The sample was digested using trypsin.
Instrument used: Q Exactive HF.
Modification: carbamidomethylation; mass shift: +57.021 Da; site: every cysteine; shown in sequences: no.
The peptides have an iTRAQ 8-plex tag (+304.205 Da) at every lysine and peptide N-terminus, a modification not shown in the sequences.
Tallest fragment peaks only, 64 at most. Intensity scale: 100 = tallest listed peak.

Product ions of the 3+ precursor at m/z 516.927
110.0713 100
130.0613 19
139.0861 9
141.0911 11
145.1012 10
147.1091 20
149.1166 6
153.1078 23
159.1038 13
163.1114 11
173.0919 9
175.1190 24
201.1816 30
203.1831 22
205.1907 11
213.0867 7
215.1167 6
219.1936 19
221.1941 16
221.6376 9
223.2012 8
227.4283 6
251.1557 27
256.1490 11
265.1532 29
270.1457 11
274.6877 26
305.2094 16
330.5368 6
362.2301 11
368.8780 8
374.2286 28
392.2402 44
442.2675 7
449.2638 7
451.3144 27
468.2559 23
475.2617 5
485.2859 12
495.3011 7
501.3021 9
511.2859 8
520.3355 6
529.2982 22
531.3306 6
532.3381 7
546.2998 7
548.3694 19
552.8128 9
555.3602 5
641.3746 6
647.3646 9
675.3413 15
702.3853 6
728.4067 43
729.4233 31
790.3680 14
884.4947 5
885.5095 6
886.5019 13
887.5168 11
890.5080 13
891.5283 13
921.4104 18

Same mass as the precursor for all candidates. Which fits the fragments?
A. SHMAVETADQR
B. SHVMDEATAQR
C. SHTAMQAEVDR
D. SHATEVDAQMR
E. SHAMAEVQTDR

Choose B, SHVMDEATAQR. Matched ions (b and y): 4 for A, 9 for B, 4 for C, 4 for D and 4 for E.

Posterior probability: 0.99
Labelled peaks: 110.07 imm(H), 175.12 y1, 256.15 b2-H2O++, 265.15 b2++, 392.24 b1, 475.26 y4, 501.30 a2, 511.29 b2-H2O, 529.30 b2, 546.30 y5, 675.34 y6, 790.37 y7, 921.41 y8